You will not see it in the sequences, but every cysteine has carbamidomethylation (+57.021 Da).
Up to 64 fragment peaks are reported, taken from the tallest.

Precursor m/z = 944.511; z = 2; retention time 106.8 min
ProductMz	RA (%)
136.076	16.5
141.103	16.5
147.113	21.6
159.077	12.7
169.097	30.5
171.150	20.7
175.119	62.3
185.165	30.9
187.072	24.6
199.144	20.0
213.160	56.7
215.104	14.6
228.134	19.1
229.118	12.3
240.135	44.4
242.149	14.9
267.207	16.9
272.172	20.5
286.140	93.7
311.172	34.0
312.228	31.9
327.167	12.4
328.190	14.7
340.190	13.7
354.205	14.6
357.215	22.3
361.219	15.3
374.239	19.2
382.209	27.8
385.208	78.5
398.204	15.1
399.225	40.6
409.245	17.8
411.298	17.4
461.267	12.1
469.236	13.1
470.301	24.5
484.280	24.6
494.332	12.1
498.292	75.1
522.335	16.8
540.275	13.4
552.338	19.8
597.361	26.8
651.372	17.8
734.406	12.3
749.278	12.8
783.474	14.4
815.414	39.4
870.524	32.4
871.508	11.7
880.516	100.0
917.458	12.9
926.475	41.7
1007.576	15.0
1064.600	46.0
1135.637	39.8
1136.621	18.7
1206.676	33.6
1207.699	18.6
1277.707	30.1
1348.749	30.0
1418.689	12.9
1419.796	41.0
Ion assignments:
y1+ 175.12
int(GAV) 228.13
int(PAA) 240.14
int(PAAA) 311.17
b4+ 327.17
int(PAAAA) 382.21
b5+ 398.20
b6+ 469.24
b7+ 540.28
y8+ 870.52
y9+ 1007.58
y10+ 1064.60
y11+ 1135.64
y12+ 1206.68
y13+ 1277.71
y14+ 1348.75
y15+ 1419.80
Peptide candidates:
* AASPAAAAAAAGHGAVVQLQR	99%
Explained intensity: 29%; Bonds covered: 11 of 20; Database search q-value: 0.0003; Neutral mass: 1887.007 Da; Peptide ends: one end was not made by the enzyme; Stretches of unproven order: A1-P4, G14-Q20

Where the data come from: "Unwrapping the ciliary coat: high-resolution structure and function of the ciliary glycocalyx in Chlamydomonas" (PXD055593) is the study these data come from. This sample is of Chlamydomonas reinhardtii origin. Recorded for this sample: strain: M32; genotype: wild type; material: isolated cilia. Digestion of the proteins employed trypsin. Instrument: Q Exactive HF (fragmentation by HCD).